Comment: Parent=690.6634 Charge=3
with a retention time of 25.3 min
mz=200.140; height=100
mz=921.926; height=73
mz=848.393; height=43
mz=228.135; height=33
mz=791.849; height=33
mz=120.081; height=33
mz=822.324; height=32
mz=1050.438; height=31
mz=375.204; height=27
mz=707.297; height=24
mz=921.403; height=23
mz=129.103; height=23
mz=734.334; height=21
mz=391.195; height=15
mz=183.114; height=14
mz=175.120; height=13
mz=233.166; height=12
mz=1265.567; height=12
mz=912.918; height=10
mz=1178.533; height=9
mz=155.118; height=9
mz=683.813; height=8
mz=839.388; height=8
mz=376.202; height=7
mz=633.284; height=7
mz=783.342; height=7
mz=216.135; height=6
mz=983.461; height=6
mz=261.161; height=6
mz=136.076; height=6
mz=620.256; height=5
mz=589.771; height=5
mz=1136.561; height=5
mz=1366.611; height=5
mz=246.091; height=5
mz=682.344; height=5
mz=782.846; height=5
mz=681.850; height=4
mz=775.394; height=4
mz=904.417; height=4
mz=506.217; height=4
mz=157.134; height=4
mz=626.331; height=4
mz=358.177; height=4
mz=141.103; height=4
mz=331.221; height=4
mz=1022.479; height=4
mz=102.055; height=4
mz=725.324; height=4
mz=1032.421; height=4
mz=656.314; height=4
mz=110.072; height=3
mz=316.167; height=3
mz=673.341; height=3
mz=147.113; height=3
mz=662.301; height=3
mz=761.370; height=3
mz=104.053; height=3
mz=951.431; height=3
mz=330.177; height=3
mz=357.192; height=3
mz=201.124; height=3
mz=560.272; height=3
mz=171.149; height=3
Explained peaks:
y1: 175.12
y3: 391.20
y6: 707.30
y7: 822.32
y8: 921.40
y9: 1050.44
y10: 1178.53
y10^2: 589.77
y11: 1265.57
y11^2: 633.28
y12: 1366.61
y12^2: 683.81
y13^2: 734.33
y14^2: 791.85
y15^2: 848.39
y16^2: 921.93
b2: 228.14
b3: 375.20
b12^2: 682.34
y9-18: 1032.42
y13-18^2: 725.32
y14-18^2: 782.85
y14-17^2: 783.34
y15-18^2: 839.39
y16-18^2: 912.92
b3-18: 357.19
b3-17: 358.18
b12-18^2: 673.34
a2: 200.14
internal-SK: 216.14
internal-LF-28: 233.17
internal-LF: 261.16
imm(E): 102.06
imm(F): 120.08
Interpretation: NLFLDTTSKEVDSNDSER
Certainty: very high
Monoisotopic mass: 2068.9549 Da | Mass error: +6.5 ppm | Explained intensity: 80% | Bonds covered: 13 of 17 | Organism: Nitratidesulfovibrio vulgaris | Measured neutral mass: 2068.968 Da | Residues whose order the peaks leave open: N1-L2, S13-D15, S16-E17

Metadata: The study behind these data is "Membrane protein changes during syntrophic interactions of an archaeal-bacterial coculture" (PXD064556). Species in the dataset: Nitratidesulfovibrio vulgaris str. Hildenborough and Methanococcus maripaludis S2. Conditions of this sample: material: whole cells; medium: CCMA medium, anaerobic, 37 °C; time: stationary phase. Proteolysis: trypsin. Acquired on Orbitrap Exploris 480 with HCD.